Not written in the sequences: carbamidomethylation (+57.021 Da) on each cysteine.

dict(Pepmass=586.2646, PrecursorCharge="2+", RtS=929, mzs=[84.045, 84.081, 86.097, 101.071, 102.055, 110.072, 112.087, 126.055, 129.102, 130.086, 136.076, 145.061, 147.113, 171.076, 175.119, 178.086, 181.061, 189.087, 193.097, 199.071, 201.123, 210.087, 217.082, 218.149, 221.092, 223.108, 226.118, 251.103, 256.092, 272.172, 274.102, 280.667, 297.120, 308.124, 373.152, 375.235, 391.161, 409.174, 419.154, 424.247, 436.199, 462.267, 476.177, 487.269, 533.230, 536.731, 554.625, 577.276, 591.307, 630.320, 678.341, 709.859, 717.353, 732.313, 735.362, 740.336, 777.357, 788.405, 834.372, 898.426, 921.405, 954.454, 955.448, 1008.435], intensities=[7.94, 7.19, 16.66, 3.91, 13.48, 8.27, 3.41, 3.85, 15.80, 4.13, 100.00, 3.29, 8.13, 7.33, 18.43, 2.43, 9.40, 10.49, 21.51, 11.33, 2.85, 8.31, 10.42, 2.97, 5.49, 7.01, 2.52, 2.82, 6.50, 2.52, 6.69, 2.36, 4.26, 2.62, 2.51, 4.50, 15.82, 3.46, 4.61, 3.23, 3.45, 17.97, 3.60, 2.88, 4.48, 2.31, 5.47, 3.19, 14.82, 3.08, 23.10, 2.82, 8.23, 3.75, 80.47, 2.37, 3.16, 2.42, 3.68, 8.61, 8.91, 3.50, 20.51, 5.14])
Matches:
  ESGYGSESSLR [0.99]
Modifications: none
Formula: C47H74N14O21
Monoisotopic mass: 1170.5153 Da
Precursor mass error: -0.6 ppm
Protein: Ceramide transfer protein (CERT1, Q9Y5P4)
Position in protein: 118-128
Organism: Homo sapiens
Neutral mass: 1170.515 Da
Order not fixed by the main ion series: E1-S2, S9-L10
Peak annotations: immonium Y = 136.076, y7 = 735.362, y6 = 678.341, internal-GY-CO = 193.097, y9 = 955.448, y1 = 175.119, y4 = 462.267, immonium L/I = 86.097, y5 = 591.307, a1 = 102.055, b2-H2O = 199.071, a2 = 189.087, b2 = 217.082, y8 = 898.426, y7-H2O = 717.353, immonium E-H2O = 84.045, b3 = 274.102, b3-H2O = 256.092, internal-GY = 221.092, b4-H2O = 419.154, y3 = 375.235, b5-H2O = 476.177, immonium R-NH3 = 112.087, internal-SG = 145.061, internal-SL = 201.123, internal-SGY = 308.124

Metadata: Sample source (organism): Homo sapiens. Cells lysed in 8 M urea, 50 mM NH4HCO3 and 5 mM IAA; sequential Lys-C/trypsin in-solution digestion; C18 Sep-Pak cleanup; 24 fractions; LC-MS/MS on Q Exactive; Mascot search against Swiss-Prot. Conditions of this sample: run type: fraction series; strain: Hep3B; material: cells; health: hepatocellular carcinoma; method: Q Exactive, data-dependent LC-MS/MS; fraction: fraction 14. Fragmentation method: HCD.